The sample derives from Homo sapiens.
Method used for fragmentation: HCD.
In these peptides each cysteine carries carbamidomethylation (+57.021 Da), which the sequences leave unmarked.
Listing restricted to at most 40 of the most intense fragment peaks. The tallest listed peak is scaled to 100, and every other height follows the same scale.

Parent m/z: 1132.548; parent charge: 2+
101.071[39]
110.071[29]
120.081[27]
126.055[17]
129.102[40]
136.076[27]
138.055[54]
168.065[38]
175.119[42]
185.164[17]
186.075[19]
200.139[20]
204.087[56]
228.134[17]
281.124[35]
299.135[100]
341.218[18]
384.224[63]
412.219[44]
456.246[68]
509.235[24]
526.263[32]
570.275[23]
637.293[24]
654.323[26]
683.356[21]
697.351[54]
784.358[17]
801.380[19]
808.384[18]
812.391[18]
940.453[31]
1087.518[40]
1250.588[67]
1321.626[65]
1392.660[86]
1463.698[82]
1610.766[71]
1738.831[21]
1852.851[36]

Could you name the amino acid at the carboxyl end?
R, that is, arginine.

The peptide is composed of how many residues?
19 residues.

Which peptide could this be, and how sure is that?
PSNINQFAAAYFQELTMYR
Conf.: 99%

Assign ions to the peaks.
175.119: y1
570.275: y4
683.356: y5
812.391: y6
940.453: y7
1087.518: y8
1250.588: y9
1321.626: y10
1392.660: y11
1463.698: y12
1610.766: y13
1738.831: y14
1852.851: y15
299.135: b3
412.219: b4
526.263: b5
654.323: b6
801.380: b7
281.124: b3-H2O
509.235: b5-NH3
637.293: b6-NH3
784.358: b7-NH3
384.224: a4
200.139: internal NI-CO
228.134: internal NI
101.071: immonium Q
120.081: immonium F
136.076: immonium Y

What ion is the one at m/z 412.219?
The ion observed at m/z 412.219 is b4. It represents the first 4 residues (PSNI), charge 1+.

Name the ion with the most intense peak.
At m/z 299.135: b3, corresponding to the first 3 residues (PSN), charge 1+.